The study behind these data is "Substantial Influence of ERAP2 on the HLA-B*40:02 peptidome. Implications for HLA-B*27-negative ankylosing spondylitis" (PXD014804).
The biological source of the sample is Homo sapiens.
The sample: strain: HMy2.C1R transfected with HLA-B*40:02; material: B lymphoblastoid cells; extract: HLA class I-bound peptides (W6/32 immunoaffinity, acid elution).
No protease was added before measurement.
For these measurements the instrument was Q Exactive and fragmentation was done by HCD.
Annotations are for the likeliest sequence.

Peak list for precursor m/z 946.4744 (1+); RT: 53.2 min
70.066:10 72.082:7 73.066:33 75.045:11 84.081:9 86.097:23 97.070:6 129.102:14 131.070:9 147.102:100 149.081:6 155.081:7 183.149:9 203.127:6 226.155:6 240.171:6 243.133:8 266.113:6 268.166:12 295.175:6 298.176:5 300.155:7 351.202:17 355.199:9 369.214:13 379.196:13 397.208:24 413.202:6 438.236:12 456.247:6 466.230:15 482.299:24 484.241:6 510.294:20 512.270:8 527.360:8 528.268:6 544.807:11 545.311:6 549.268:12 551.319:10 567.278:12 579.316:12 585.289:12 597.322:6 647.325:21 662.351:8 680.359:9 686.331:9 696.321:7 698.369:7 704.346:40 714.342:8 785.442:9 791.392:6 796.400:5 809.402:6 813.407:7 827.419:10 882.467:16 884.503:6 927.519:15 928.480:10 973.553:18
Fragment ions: 704.346 y7+ | 482.299 a5+ | 397.208 b4+ | 86.097 Imm-L/I | 647.325 y6+ | 510.294 b5+ | 379.196 b4-H2O+ | 369.214 a4+ | 579.316 b6-H2O+ | 268.166 int. GPL | 70.066 Imm-P | 827.419 b8+ | 686.331 y7-H2O+ | 355.199 int. GPLS | 680.359 b7-H2O+ | 243.133 b2+ | 300.155 b3+ | 698.369 b7+ | 597.322 b6+ | 809.402 b8-H2O+ | 528.268 int. PLSTE | 298.176 int. PLS
Candidate: IEGPLSTET
Probability correct: 0.99
Other contenders: none in contention
Modified residues: none | Monoisotopic mass: 945.4655 Da | Explained intensity: 37% | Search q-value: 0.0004 | Measured neutral mass: 945.467 Da